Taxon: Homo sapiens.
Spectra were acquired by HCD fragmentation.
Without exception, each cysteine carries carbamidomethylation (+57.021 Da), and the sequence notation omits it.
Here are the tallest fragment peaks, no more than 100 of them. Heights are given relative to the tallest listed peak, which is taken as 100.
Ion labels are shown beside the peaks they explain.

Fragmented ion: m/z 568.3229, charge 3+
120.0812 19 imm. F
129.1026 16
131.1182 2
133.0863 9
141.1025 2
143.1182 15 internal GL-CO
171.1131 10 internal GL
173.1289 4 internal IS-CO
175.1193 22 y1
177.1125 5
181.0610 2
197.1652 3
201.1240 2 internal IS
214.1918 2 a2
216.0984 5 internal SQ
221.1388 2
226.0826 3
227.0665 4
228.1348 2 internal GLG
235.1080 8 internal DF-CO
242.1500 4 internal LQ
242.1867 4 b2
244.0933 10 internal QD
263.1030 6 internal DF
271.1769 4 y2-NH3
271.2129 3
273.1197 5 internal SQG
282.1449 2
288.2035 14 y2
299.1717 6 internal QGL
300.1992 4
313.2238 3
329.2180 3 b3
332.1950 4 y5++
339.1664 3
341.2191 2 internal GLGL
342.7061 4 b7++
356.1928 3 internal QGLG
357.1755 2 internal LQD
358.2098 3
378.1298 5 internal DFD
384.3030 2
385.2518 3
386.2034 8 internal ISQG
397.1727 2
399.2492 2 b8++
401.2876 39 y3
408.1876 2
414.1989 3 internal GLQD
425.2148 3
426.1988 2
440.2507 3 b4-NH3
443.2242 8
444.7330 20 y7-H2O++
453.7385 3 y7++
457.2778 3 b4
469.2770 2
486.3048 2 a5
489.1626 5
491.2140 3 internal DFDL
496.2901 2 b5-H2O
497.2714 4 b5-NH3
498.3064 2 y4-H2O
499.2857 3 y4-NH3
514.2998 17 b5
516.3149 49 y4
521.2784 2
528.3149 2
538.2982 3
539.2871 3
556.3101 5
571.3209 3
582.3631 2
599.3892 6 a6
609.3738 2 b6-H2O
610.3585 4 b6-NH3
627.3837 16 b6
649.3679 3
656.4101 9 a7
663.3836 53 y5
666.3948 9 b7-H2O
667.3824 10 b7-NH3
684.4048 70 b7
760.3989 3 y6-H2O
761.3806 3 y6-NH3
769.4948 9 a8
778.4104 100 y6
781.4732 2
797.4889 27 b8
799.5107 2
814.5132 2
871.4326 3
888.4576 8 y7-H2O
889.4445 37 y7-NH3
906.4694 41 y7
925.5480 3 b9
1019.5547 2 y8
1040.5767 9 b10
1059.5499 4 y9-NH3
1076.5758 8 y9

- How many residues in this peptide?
  15 residues in total.

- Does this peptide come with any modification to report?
  No reportable modification.

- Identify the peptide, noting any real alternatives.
  KISQGLGLQDFDLIR - 99%

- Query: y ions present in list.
  y1, y2, y3, y4, y5, y6, y7, y8 and y9.

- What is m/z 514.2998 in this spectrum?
  The ion at m/z 514.2998 is b5, corresponding to the first 5 residues (KISQG), charge 1+.

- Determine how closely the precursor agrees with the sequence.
  Compared with the calculated m/z (568.3211), the error amounts to +3.2 ppm.

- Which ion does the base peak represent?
  The peak at m/z 778.4104 is the ion y6, which here means the last 6 residues (DFDLIR), charge 1+.